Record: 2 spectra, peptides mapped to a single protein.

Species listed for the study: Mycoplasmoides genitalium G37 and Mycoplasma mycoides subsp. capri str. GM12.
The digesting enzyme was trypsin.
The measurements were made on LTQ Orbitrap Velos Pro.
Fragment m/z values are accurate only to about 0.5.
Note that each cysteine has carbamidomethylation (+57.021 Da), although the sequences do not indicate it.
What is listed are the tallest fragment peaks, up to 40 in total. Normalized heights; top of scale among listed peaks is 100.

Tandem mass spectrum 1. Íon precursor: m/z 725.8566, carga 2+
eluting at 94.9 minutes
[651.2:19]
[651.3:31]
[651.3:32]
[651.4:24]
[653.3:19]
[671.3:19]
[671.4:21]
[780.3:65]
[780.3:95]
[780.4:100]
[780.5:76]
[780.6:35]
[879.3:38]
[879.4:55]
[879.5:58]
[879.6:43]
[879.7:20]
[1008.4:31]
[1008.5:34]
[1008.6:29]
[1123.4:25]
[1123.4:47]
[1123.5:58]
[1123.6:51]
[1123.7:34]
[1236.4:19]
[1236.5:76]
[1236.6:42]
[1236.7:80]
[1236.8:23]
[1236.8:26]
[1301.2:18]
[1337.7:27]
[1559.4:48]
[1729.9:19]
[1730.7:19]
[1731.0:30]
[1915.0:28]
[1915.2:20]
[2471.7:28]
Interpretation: ITLDEVEDDVFR - firm
Peak assignments: y5 651.3, b6-H2O 653.3, b6 671.4, y6 780.4, y7 879.5, y8 1008.5, y9 1123.5, y10 1236.7, y11 1337.7

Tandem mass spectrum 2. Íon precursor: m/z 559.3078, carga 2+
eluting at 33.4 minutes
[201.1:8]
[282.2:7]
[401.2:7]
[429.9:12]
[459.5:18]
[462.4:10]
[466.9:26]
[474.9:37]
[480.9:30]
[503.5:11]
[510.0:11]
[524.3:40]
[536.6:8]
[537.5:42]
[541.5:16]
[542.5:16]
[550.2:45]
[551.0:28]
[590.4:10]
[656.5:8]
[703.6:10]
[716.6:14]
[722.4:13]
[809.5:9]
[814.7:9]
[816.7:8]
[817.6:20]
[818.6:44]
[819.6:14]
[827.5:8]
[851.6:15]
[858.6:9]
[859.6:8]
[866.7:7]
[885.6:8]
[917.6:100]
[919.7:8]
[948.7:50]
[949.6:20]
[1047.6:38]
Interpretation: VTVDLQEVSK - firm
Peak assignments: b2 201.1, b3-H2O 282.2, y8^2+ 459.5, y4 462.4, y9^2+ 510.0, prec-H2O^2+ 550.2, y5 590.4, b6 656.5, y6 703.6, y7 818.6, y7 isotope 819.6, b8-H2O 866.7, y8 917.6

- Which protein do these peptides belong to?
  Glucose-specific phosphotransferase enzyme IIA component (crr, A0AAE2EJD7, Mycoplasma mycoides).

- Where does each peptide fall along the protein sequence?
  ITLDEVEDDVFR (19-30), VTVDLQEVSK (108-117).

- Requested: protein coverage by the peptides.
  22/154 residues (14%).